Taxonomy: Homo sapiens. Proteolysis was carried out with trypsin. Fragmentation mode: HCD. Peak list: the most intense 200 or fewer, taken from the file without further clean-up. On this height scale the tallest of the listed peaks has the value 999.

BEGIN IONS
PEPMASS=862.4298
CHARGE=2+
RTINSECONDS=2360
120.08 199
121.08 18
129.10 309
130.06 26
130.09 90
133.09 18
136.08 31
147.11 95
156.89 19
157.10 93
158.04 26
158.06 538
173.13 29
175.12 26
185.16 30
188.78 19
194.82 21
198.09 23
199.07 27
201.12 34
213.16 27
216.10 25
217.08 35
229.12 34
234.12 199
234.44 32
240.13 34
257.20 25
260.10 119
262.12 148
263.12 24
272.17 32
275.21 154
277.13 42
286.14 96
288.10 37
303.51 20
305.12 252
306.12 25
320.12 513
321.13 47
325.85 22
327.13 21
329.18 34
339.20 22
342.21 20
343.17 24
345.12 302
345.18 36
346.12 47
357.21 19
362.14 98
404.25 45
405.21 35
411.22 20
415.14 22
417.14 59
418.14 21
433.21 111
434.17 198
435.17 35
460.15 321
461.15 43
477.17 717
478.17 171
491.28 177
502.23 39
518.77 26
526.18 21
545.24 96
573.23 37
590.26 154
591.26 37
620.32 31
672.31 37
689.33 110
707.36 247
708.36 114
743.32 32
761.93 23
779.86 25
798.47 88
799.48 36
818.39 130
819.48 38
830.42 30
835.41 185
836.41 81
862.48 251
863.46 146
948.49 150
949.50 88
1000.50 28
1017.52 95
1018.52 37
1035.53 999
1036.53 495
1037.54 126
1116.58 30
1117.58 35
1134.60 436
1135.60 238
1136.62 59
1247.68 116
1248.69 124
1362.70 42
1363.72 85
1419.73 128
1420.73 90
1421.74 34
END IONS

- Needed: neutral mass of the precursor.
  1722.845 Da, which is the difference m/z − 1.00728 multiplied by 2.

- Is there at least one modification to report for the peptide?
  Yes. What should be reported: carbamylation on the N-terminus.

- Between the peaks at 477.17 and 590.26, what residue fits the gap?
  The spacing comes out at 113.09. That corresponds to leucine or isoleucine (L/I), residue mass 113.08.

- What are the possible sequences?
  [Carbamyl]-NFGDLVSIQSESEKK
ID confidence: very high

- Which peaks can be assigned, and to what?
  1035.53 y9, 477.17 b4, 158.06 b1, 320.12 internal FGD, 1036.53 y9 iso1, 1134.60 y10, 460.15 b4-NH3, 129.10 y1-H2O, 345.12 b3-NH3, 305.12 b2, 707.36 y6, 1135.60 y10 iso1, 120.08 Imm-F, 835.41 y7, 491.28 y4, 478.17 b4 iso1, 275.21 y2, 590.26 b5, 948.49 y8, 818.39 y7-NH3, 1419.73 y13, 1037.54 y9 iso2, 1248.69 y11 iso1, 1247.68 y11, 708.36 y6 iso1, 433.21 internal FGDL, 689.33 b6, 362.14 b3, 286.14 internal GDL, 147.11 y1, 1017.52 y9-H2O, 130.09 y1-NH3, 1420.73 y13 iso1, 949.50 y8 iso1, 836.41 y7 iso1, 346.12 internal ESE, 321.13 internal FGD iso1, 404.25 y3, 461.15 b4-NH3 iso1, 277.13 a2, 1362.70 y12, 288.10 b2-NH3, 1018.52 y9-H2O iso1, 573.23 b5-NH3, 591.26 b5 iso1, 672.31 b6-NH3, 345.18 internal SEK, 1117.58 y10-NH3, 217.08 internal SE, 1421.74 y13 iso2, 229.12 internal DL, 201.12 internal SI, 329.18 internal SIQ, 620.32 y5, 1116.58 y10-H2O, 185.16 internal LV-CO, 173.13 internal SI-CO, 213.16 internal LV, 199.07 internal SE-H2O, 130.06 a1, 257.20 y2-H2O, 306.12 b2 iso1, 216.10 internal QS, 198.09 internal QS-H2O, 121.08 Imm-F iso1

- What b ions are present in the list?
  b1, b2, b3, b4, b5 and b6.